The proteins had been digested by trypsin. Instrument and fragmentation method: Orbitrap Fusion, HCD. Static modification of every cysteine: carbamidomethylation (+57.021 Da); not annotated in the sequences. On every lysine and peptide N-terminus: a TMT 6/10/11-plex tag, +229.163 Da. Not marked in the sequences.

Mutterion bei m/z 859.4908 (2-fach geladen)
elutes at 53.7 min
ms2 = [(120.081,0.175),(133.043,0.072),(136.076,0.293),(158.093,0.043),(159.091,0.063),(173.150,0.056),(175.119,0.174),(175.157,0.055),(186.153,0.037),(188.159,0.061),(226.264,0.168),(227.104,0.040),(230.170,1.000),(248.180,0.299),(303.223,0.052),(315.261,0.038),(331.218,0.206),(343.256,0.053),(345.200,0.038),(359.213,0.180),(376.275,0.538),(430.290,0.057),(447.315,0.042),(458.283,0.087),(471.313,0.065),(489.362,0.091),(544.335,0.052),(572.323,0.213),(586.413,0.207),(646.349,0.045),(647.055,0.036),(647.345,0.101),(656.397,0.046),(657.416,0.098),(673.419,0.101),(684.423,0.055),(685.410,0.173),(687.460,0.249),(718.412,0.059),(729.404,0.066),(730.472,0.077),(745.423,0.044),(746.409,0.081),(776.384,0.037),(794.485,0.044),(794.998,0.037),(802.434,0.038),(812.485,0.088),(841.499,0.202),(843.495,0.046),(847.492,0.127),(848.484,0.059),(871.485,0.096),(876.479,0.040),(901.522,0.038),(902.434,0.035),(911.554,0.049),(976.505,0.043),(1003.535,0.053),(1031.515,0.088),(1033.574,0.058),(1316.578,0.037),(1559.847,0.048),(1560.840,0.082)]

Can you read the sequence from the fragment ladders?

A neutral mass of 1716.967 Da follows from the precursor at m/z 859.4908 with charge 2+.

Starting from water plus a proton (19.018), the y series reads from the C-terminus:
y1 376.275: +357.257 = K(+229.16)
y2 489.362: +113.087 = L/I
y4 687.460: +198.098 = a gap that may be P + T (this step gives no order)
y5 847.492: +160.032 = C(+57.02)
y6 1033.574: +186.082 = W
Last y ion to whole peptide (MH+): 684.40 = an unassigned stretch

b-ion series, N-terminus onward, starting at 1.007 (a proton):
b1 359.213: +358.206 = E with the terminal +229.16
b2 458.283: +99.070 = V
b3 572.323: +114.040 = N
b4 685.410: +113.087 = L/I
b5 871.485: +186.075 = W
b6 1031.515: +160.030 = C(+57.02)

Combined: EVNLWC{198.098}LK. These steps give only the mass of each gap. Leu and Ile weigh the same, so both are written L.

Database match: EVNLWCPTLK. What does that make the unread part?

198.098 = PT (calculated 198.100)
Peptide mass: 1716.964 Da (calculated).

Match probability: 98%
Peak labels:
* 376.275 = y1 +K
* 489.362 = y2 +L
* 687.460 = y4 +PT
* 847.492 = y5 +C
* 1033.574 = y6 +W
* 359.213 = b1 +E
* 458.283 = b2 +V
* 572.323 = b3 +N
* 685.410 = b4 +L
* 871.485 = b5 +W
* 1031.515 = b6 +C
* 331.218 = a1
* 430.290 = a2
* 544.335 = a3
* 657.416 = a4
* 843.495 = a5
* 133.043 = imm C(cam)
* 159.091 = imm W
* 230.170 = whole tag